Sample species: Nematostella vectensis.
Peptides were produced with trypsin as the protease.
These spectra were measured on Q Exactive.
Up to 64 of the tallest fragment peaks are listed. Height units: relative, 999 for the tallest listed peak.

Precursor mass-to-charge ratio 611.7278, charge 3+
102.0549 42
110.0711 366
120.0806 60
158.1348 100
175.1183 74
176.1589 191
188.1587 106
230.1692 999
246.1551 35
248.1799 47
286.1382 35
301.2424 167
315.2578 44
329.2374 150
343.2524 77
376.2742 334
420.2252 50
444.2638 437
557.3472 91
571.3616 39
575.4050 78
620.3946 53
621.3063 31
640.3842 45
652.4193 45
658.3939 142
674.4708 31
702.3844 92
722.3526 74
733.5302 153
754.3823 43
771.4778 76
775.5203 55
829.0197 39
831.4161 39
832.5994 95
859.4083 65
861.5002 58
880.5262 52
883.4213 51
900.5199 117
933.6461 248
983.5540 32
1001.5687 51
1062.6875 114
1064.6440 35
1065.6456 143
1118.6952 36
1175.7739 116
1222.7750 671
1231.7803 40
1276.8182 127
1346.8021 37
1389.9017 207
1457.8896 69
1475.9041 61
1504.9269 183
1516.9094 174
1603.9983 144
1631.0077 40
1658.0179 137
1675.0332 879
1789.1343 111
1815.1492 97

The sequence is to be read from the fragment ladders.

The 3+ precursor ion, m/z 611.7278, has neutral mass 1832.162 Da.

Series: y; read from: C-terminus; start: water plus a proton (19.018):
y1 376.2742: +357.2564 = K(+229.16)
y2 733.5302: +357.2560 = K(+229.16)
y3 832.5994: +99.0692 = V
y4 933.6461: +101.0467 = T
y5 1062.6875: +129.0414 = E
y6 1175.7739: +113.0864 = L/I
y7 1276.8182: +101.0443 = T
y8 1389.9017: +113.0835 = L/I
y9 1504.9269: +115.0252 = D
Spacing between the final y ion and MH+: 328.24 = V with the terminal +229.16

Starting from a proton (1.007), the b series reads from the N-terminus:
b1 329.2374: +328.2301 = V with the terminal +229.16
b2 444.2638: +115.0264 = D
b3 557.3472: +113.0834 = L/I
b4 658.3939: +101.0467 = T
b5 771.4778: +113.0839 = L/I
b6 900.5199: +129.0421 = E
b7 1001.5687: +101.0488 = T
b9 1457.8896: +456.3209 = a gap consistent with K(+229.16) + V
Subtracting water and the last b ion from MH+: 357.27 = K(+229.16)

Sequence matched: [TMT6plex]-VDLTLETVK[TMT6plex]K[TMT6plex] (theoretical mass 1832.159 Da). Caveat: nothing in these steps tells L from I.

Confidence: near certain
Interpreted peaks: 102.05 (E immonium), 230.17 (intact tag), 301.24 (a1), 329.24 (b1), 376.27 (y1), 444.26 (b2), 557.35 (b3), 640.38 (b4-H2O), 658.39 (b4), 733.53 (y2), 771.48 (b5), 832.60 (y3), 900.52 (b6), 933.65 (y4), 983.55 (b7-H2O), 1001.57 (b7), 1062.69 (y5), 1175.77 (y6), 1276.82 (y7), 1389.90 (y8), 1457.89 (b9), 1504.93 (y9)